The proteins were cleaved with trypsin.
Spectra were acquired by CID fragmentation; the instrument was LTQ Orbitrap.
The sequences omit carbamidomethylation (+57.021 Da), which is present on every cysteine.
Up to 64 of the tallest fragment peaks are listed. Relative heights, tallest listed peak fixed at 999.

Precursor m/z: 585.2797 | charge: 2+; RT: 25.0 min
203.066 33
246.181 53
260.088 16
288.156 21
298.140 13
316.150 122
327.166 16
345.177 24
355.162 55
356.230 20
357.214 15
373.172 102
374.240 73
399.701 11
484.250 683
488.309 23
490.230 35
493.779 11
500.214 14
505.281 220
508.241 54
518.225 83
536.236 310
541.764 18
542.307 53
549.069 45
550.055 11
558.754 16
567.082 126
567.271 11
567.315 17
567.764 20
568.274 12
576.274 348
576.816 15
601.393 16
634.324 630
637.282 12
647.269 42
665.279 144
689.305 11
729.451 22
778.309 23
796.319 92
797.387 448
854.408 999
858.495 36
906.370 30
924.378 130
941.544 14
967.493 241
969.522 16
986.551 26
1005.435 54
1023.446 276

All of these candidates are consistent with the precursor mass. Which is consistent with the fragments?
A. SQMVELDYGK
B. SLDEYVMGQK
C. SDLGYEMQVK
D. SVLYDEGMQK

C
Matched b and y fragment ions: 2 for A, 4 for B, 17 for C and 2 for D.

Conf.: almost certain
Annotated peaks: b2 at 203.066, y2 at 246.181, a3 at 288.156, b3-H2O at 298.140, b3 at 316.150, a4 at 345.177, b4-H2O at 355.162, y3-H2O at 356.230, y3-NH3 at 357.214, b4 at 373.172, y3 at 374.240, y8++ at 484.250, y4 at 505.281, a5 at 508.241, b5-H2O at 518.225, b5 at 536.236, y9++ at 541.764, parent-H2O++ at 576.274, y5 at 634.324, a6 at 637.282, b6-H2O at 647.269, b6 at 665.279, b7-H2O at 778.309, b7 at 796.319, y6 at 797.387, y7 at 854.408, b8-H2O at 906.370, b8 at 924.378, y8 at 967.493, b9-H2O at 1005.435, b9 at 1023.446